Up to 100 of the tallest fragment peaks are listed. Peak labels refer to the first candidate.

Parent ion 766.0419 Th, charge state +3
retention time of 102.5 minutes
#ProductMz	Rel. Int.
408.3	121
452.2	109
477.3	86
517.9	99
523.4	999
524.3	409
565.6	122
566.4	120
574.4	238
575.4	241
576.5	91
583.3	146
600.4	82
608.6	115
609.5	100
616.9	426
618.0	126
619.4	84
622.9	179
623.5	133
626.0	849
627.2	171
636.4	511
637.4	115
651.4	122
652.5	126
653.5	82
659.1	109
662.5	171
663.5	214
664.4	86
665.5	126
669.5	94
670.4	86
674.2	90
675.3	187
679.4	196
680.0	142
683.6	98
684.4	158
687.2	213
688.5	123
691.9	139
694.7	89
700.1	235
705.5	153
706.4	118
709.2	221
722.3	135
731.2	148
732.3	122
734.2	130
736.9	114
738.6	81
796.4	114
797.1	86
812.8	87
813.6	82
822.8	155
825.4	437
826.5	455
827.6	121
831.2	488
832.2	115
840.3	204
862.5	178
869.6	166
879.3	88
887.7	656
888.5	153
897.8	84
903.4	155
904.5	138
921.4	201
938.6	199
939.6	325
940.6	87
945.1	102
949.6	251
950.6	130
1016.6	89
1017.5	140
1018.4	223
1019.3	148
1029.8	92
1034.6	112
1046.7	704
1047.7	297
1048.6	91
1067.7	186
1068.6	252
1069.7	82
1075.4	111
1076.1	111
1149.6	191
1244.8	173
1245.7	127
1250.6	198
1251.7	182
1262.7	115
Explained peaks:
408.3 y3
523.4 y4
636.4 y5
862.5 y7
949.6 y8
1046.7 y9
574.4 y10++
1262.7 y11
688.5 y12++
600.4 b5
921.4 b8
1034.6 b9
1149.6 b10
575.4 b10++
1250.6 b11
626.0 b11++
831.2 b15++
887.7 b16++
945.1 b17++
619.4 y5-NH3
583.3 b5-NH3
903.4 b8-H2O
1017.5 b9-NH3
616.9 b11-H2O++
524.3 y4 isotope
637.4 y5 isotope
950.6 y8 isotope
1047.7 y9 isotope
1251.7 b11 isotope
Sequences that fit:
1) QDQNNSSFLDTPSLLIDFNK (99%)
Calculated monoisotopic mass: 2295.1019 Da | Matched intensity: 45% | Cleavages seen: 10 of 19 | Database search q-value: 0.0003 | Protein: Uncharacterized protein (mhp275, Q601C7) | Residues: 311-330 | Residues whose order the peaks leave open: Q1-N5, S6-F8, F18-K20

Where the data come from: Species listed for the study: Mesomycoplasma hyopneumoniae 232 and Mycoplasma feriruminatoris. Conditions of this sample: strain: 232; material: cells; medium: Hayflick medium without glucose with 0.5% sodium pyruvate; time: 48 h growth. The enzyme used for digestion was trypsin. Spectra were recorded on LTQ Orbitrap Velos using CID fragmentation. The fragment scans are low resolution (about ±0.5 m/z).